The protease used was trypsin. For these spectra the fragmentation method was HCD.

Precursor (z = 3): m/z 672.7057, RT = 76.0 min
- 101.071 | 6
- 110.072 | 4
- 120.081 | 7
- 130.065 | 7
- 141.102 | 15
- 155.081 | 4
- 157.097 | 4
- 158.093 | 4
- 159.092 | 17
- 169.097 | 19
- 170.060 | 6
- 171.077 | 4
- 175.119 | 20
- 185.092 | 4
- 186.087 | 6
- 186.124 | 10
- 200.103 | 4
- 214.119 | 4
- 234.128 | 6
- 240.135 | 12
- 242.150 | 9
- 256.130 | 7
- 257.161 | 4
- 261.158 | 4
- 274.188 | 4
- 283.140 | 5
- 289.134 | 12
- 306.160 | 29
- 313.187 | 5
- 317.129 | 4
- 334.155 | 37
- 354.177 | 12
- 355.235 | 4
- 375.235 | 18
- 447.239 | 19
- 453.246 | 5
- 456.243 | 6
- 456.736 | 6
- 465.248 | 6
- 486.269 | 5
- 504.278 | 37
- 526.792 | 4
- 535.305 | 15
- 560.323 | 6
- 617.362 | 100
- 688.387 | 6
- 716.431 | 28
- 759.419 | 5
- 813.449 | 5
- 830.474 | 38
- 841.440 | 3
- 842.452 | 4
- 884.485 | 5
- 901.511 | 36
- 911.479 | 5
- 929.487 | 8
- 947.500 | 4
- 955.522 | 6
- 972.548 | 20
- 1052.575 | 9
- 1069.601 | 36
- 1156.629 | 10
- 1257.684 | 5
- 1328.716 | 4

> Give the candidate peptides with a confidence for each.
* WFILQATSPAANVLETVR (99%)

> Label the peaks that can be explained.
101.071 imm Q | 120.081 imm F | 141.102 int. PA-CO | 157.097 int. SP-CO | 158.093 y1-NH3 | 159.092 imm W | 169.097 int. PA | 175.119 y1 | 185.092 int. SP | 186.087 int. AN | 186.124 int. NV-CO | 200.103 int. QA | 214.119 int. NV | 240.135 int. PAA | 242.150 int. LQ | 256.130 int. SPA | 257.161 y2-NH3 | 261.158 int. FI | 274.188 y2 | 306.160 a2 | 313.187 int. LQA | 334.155 b2 | 354.177 int. PAAN | 355.235 int. ILQ | 375.235 y3 | 447.239 b3 | 453.246 int. PAANV | 456.243 int. NVLE | 486.269 y4-H2O | 504.278 y4 | 526.792 y10-NH3²⁺ | 535.305 y10²⁺ | 560.323 b4 | 617.362 y5 | 688.387 b5 | 716.431 y6 | 759.419 b6 | 813.449 y7-NH3 | 830.474 y7 | 842.452 b7-H2O | 884.485 y8-NH3 | 901.511 y8 | 929.487 b8-H2O | 947.500 b8 | 955.522 y9-NH3 | 972.548 y9 | 1052.575 y10-NH3 | 1069.601 y10 | 1156.629 y11 | 1257.684 y12 | 1328.716 y13